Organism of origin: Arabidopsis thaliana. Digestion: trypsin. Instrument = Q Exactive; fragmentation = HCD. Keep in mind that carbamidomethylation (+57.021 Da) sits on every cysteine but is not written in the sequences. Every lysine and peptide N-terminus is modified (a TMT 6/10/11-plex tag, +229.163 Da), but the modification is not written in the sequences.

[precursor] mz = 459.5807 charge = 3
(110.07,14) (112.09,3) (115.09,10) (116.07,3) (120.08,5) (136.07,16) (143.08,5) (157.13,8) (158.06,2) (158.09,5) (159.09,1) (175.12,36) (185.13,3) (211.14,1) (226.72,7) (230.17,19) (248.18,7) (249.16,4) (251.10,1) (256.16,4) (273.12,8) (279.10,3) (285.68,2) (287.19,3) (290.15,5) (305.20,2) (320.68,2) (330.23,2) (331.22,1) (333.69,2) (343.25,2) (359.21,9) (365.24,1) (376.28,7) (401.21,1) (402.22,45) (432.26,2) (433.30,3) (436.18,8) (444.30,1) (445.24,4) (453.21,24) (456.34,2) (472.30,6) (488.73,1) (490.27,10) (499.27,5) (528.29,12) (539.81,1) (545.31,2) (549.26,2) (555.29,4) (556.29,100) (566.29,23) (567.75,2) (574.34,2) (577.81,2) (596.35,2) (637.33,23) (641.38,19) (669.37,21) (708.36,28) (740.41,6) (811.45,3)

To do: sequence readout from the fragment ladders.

Precursor record: m/z 459.5807 | charge 3+ | neutral mass 1375.720 Da.

y series, reading in from the C-terminus, initial value water plus a proton (19.018):
y1 175.12: +156.10 = R
y2 290.15: +115.03 = D
y3 453.21: +163.06 = Y
y4 566.29: +113.08 = L/I
y5 637.33: +71.04 = A
y6 708.36: +71.03 = A
Delta (MH+ - last y): 668.37 = a stretch that the mass alone does not identify

Reading from the N-terminal end, the b series starts at a proton (1.007):
b1 287.19: +286.18 = G with the terminal +229.16
b2 402.22: +115.03 = D
b3 499.27: +97.05 = P
b4 556.29: +57.02 = G
b5 669.37: +113.08 = L/I
b6 740.41: +71.04 = A
b7 811.45: +71.04 = A

The matching peptide is GDPGIAALYDR; 1375.730 Da is its calculated mass. The ladders do not distinguish L from I.

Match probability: 0.99
Fragment ions: imm R-NH3 at 112.09 | int(AA-CO) at 115.09 | imm Y at 136.07 | int(AA) at 143.08 | int(IA-CO) at 157.13 | y1-NH3 at 158.09 | y1 at 175.12 | int(IA) at 185.13 | tag ion at 230.17 | int(YD-CO) at 251.10 | int(IAA) at 256.16 | y2-NH3 at 273.12 | int(YD) at 279.10 | b1 at 287.19 | y2 at 290.15 | b2 at 402.22 | y3-NH3 at 436.18 | y3 at 453.21 | b3 at 499.27 | a4 at 528.29 | y4-NH3 at 549.26 | b4 at 556.29 | y4 at 566.29 | y5 at 637.33 | a5 at 641.38 | b5 at 669.37 | y6 at 708.36 | b6 at 740.41 | b7 at 811.45